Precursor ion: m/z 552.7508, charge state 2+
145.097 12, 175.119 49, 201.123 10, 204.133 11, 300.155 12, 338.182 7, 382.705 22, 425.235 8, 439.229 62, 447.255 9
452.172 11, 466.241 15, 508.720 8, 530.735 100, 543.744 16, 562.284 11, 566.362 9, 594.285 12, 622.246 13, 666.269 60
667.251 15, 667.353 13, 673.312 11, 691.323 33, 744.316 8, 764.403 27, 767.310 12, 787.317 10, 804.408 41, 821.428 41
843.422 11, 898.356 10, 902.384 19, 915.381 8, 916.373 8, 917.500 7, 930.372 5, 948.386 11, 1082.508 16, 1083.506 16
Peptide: TAQEVDTYR + a sodium ion in place of a proton (+21.982 Da) (site open), 0.90
Peak assignments: y1 +R 175.119 | y2 +Y 338.182 | y3 +T 439.229 | b4 452.172 | b6 +VD 666.269 | b7 +T 767.310 | b8 +Y 930.372 | y6-NH3 787.317 | y7-NH3 915.381 | a2 145.097 | a8 902.384 | p-H2O++ 543.744

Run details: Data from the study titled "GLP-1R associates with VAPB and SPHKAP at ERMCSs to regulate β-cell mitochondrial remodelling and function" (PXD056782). The sample material stems from Rattus norvegicus. Sample details: material: beta cell line (insulinoma cells); extract: anti-FLAG co-immunoprecipitate, on-bead tryptic digest. Proteins were subjected to digestion with trypsin. MS instrument: Q Exactive | fragmentation: HCD.